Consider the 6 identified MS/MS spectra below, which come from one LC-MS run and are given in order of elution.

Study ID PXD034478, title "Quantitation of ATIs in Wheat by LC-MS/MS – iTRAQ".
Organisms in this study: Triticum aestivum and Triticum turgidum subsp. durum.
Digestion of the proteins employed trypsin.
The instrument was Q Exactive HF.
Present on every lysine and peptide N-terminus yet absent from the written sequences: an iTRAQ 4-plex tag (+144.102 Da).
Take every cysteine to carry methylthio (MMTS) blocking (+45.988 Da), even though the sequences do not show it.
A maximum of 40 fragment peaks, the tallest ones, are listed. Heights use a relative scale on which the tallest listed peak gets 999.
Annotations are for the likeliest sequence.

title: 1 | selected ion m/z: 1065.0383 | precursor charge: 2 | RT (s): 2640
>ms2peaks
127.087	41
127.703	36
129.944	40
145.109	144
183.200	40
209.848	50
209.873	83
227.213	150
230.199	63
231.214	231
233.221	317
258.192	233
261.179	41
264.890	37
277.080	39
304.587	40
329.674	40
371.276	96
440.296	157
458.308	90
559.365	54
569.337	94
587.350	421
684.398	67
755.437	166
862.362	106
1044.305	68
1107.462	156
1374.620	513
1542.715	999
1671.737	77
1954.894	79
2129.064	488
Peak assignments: 862.36 = y7; 1107.46 = y10; 1374.62 = y13; 1542.72 = y15; 1671.74 = y16; 258.19 = b1; 371.28 = b2; 458.31 = b3; 587.35 = b4; 684.40 = b5; 755.44 = b6; 440.30 = b3-H2O; 569.34 = b4-H2O; 230.20 = a1; 2129.06 = parent; 145.11 = tag ion
Putative IDs:
  LLSEPAPGISASPSEENMR: 90%

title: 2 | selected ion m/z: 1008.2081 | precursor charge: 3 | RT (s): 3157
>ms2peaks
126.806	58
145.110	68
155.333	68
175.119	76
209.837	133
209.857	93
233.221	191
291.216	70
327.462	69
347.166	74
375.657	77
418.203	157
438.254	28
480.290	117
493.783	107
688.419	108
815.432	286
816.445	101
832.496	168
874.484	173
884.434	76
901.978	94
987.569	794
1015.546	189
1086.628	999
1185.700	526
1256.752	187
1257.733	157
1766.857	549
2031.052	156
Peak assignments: 175.12 = y1; 347.17 = y3; 418.20 = y4; 815.43 = y8; 1015.55 = y10; 1766.86 = y18; 688.42 = b4; 874.48 = b6; 987.57 = b7; 1086.63 = b8; 1185.70 = b9; 1256.75 = b10; 145.11 = tag ion
Putative IDs:
  GVKDEGLVVAPGEGPEGQTVGNIIAGDR: 90%

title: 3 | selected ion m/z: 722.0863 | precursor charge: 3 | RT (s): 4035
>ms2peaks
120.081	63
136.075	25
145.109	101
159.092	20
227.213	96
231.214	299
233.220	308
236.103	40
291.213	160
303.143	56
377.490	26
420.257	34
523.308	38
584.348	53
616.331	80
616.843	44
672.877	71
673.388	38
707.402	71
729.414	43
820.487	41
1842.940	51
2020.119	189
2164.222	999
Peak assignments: 291.21 = y1; 420.26 = y2; 707.40 = y5; 820.49 = y6; 523.31 = b7^2; 616.33 = b9^2; 672.88 = b10^2; 729.41 = b11^2; 2164.22 = parent; 145.11 = tag ion
Putative IDs:
  EGLESLKGELLSSIEK: 90%

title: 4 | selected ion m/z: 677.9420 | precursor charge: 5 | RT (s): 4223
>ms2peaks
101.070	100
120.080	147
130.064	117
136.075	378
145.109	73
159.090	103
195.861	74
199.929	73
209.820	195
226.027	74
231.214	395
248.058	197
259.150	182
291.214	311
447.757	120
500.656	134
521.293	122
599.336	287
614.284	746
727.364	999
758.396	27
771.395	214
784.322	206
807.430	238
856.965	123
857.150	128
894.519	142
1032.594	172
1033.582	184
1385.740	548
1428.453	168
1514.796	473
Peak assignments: 291.21 = y1; 894.52 = y5; 447.76 = y5^2; 521.29 = y6^2; 599.34 = y8^2; 1385.74 = y10; 1514.80 = y11; 807.43 = y12^2; 856.97 = y13^2; 259.15 = b1; 614.28 = b4; 727.36 = b5; 120.08 = immonium F; 136.08 = immonium Y; 159.09 = immonium W; 145.11 = tag ion
Putative IDs:
  NPEEIPWGEAGADYVVESTGVFTDKDK: 90%

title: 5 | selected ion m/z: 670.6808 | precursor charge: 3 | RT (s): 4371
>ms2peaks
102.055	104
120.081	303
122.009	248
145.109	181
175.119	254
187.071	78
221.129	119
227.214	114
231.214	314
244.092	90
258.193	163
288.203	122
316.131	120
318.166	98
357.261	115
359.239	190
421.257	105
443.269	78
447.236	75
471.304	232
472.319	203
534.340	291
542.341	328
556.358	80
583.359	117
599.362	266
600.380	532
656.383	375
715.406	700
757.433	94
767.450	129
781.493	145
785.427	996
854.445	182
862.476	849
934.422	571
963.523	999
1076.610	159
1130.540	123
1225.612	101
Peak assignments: 175.12 = y1; 288.20 = y2; 359.24 = y3; 472.32 = y4; 600.38 = y5; 715.41 = y6; 862.48 = y7; 963.52 = y8; 1076.61 = y9; 1225.61 = y10; 258.19 = b1; 357.26 = b2; 471.30 = b3; 542.34 = b4; 599.36 = b5; 656.38 = b6; 785.43 = b7; 934.42 = b8; 583.36 = y5-NH3; 1130.54 = b10-H2O; 757.43 = a7; 187.07 = GE internal; 244.09 = DQ internal; 102.06 = immonium E; 120.08 = immonium F; 145.11 = tag ion
Putative IDs:
  IVNAGGECLTFDQLALR: 99%

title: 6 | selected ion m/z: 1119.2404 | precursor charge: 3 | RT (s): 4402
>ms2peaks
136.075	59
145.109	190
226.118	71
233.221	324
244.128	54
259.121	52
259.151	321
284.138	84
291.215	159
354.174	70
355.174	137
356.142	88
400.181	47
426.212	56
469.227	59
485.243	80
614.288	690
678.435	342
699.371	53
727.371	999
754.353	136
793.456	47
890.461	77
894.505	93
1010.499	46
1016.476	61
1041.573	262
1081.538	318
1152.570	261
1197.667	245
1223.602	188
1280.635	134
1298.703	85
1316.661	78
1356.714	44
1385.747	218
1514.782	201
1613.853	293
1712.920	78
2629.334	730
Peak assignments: 291.22 = y1; 678.44 = y3; 793.46 = y4; 894.51 = y5; 1041.57 = y6; 1197.67 = y8; 1298.70 = y9; 1385.75 = y10; 1514.78 = y11; 1613.85 = y12; 1712.92 = y13; 2629.33 = y22; 259.15 = b1; 485.24 = b3; 614.29 = b4; 727.37 = b5; 1010.50 = b7; 1081.54 = b8; 1152.57 = b9; 1223.60 = b10; 1280.64 = b11; 699.37 = a5; 284.14 = PW internal; 355.17 = PWA internal; 356.14 = PEE internal; 426.21 = PWAA internal; 469.23 = PEEI internal; 136.08 = immonium Y; 145.11 = tag ion
Putative IDs:
  NPEEIPWAAAGAEYVVESTGVFTDKDK: 99%